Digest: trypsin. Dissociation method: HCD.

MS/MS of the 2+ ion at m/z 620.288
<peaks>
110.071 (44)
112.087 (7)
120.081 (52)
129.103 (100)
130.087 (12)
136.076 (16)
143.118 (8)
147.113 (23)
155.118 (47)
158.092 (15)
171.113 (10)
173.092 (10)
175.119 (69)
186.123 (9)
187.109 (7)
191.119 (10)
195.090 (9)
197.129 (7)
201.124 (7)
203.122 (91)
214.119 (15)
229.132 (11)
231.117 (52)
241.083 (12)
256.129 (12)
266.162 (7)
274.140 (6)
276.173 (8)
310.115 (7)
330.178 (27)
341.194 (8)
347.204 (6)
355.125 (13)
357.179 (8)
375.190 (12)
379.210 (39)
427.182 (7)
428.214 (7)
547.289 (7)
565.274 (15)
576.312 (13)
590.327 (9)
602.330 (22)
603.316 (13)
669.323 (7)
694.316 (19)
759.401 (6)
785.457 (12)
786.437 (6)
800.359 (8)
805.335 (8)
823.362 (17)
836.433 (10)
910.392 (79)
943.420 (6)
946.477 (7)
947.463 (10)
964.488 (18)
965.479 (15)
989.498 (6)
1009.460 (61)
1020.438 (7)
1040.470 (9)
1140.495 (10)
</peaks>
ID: VMVSEEADGFR, 99%
Modified residues: none | Elemental formula: C52H82N14O19S | Explained intensity: 44% | Cleavages seen: 8 of 10 | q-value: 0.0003 | Stretches of unproven order: A7-D8, G9-F10
Annotation: 112.09: immonium R-NH3; 120.08: immonium F; 158.09: y1-NH3; 175.12: y1; 187.11: internal VS; 203.12: a2; 231.12: b2; 379.21: y3; 565.27: y5; 694.32: y6; 823.36: y7; 910.39: y8; 1009.46: y9; 1140.50: y10